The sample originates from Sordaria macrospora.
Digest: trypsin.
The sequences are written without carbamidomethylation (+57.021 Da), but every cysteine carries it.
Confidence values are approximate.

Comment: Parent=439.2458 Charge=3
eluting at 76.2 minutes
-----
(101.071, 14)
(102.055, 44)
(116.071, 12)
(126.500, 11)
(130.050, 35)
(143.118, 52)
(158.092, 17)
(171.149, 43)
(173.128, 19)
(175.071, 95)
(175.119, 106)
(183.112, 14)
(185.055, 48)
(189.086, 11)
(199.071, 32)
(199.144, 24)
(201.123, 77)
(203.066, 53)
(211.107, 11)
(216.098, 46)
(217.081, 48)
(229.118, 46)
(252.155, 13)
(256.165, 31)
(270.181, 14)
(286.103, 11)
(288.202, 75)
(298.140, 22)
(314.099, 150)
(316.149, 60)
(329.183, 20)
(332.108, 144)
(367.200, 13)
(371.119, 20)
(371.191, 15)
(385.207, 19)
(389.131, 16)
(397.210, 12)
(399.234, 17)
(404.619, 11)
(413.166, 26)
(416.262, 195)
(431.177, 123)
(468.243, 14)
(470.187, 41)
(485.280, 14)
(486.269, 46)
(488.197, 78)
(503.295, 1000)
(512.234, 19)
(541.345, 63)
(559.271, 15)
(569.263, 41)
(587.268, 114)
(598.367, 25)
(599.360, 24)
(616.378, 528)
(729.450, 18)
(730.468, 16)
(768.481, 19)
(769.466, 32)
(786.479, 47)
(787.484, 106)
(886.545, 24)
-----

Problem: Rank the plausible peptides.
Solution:
#1 DSEVVGILSQLR (confidence 0.99)

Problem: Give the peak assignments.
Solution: 101.071 immonium Q, 102.055 immonium E, 158.092 y1-NH3, 171.149 internal VV-CO, 173.128 internal LS-CO, 175.071 a2, 175.119 y1, 183.112 internal LS-H2O, 185.055 b2-H2O, 189.086 internal SE-CO, 199.071 internal SE-H2O, 199.144 internal VV, 201.123 internal LS, 203.066 b2, 211.107 internal EV-H2O, 216.098 internal SQ, 217.081 internal SE, 229.118 internal EV, 252.155 y4 2+, 256.165 internal VVG, 270.181 internal VGI, 288.202 y2, 298.140 internal SEV-H2O, 314.099 b3-H2O, 316.149 internal SEV, 329.183 internal LSQ, 332.108 b3, 385.207 internal EVVG, 399.234 y3-NH3, 413.166 b4-H2O, 416.262 y3, 431.177 b4, 485.280 y4-H2O, 486.269 y4-NH3, 503.295 y4, 512.234 b5-H2O, 559.271 a6, 569.263 b6-H2O, 587.268 b6, 598.367 y5-H2O, 599.360 y5-NH3, 616.378 y5, 768.481 y7-H2O, 769.466 y7-NH3, 786.479 y7

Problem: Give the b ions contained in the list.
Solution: b2, b3, b4 and b6.